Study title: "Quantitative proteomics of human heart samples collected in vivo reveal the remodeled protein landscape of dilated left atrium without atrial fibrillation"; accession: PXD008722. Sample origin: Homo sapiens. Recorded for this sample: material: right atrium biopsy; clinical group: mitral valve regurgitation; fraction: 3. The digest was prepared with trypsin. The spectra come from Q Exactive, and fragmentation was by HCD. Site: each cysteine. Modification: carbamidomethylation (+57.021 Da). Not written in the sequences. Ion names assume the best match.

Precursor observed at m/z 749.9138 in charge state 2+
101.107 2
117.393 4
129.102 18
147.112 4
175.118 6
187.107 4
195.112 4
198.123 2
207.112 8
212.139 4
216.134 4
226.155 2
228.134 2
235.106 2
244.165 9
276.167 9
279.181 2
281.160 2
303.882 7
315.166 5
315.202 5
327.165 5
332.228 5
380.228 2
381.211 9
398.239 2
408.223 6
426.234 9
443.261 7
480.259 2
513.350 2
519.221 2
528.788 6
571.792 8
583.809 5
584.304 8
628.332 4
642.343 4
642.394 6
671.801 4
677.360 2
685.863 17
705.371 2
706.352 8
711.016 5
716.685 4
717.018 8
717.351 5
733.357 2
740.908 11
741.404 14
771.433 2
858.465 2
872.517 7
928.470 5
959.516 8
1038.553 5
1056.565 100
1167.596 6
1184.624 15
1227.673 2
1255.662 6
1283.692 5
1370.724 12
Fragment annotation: {"147.112": "y1 +K", "244.165": "y2 +P", "513.350": "y4 +RI", "642.394": "y5 +E", "771.433": "y6 +E", "858.465": "y7 +S", "959.516": "y8 +T", "480.259": "y8^2+", "1056.565": "y9 +P", "528.788": "y9^2+", "1184.624": "y10 +Q", "1283.692": "y11 +V", "642.343": "y11^2+", "1370.724": "y12 +S", "685.863": "y12^2+", "216.134": "b2 +KS", "315.202": "b3 +V", "443.261": "b4 +Q", "571.792": "b10^2+", "1255.662": "b11 +I", "628.332": "b11^2+", "129.102": "y1-H2O", "226.155": "y2-H2O", "1038.553": "y9-H2O", "1167.596": "y10-NH3", "583.809": "y10-H2O^2+", "584.304": "y10-NH3^2+", "677.360": "y12-NH3^2+", "198.123": "b2-H2O", "426.234": "b4-NH3", "101.107": "a1", "1227.673": "a11", "740.908": "parent-H2O^2+", "741.404": "parent-NH3^2+", "187.107": "internal SV", "228.134": "internal VQ", "315.166": "internal SVQ", "327.165": "internal QPT"}
Candidate sequences: {"KSVQPTSEERIPK": 0.99}
Modifications: none; Formula: C64H111N19O22; Calculated mass: 1497.8151 Da; Error: -1.4 ppm; Protein match: Septin-9 (SEPTIN9, Q9UHD8); Residues: 326-338; Protein's organism: Homo sapiens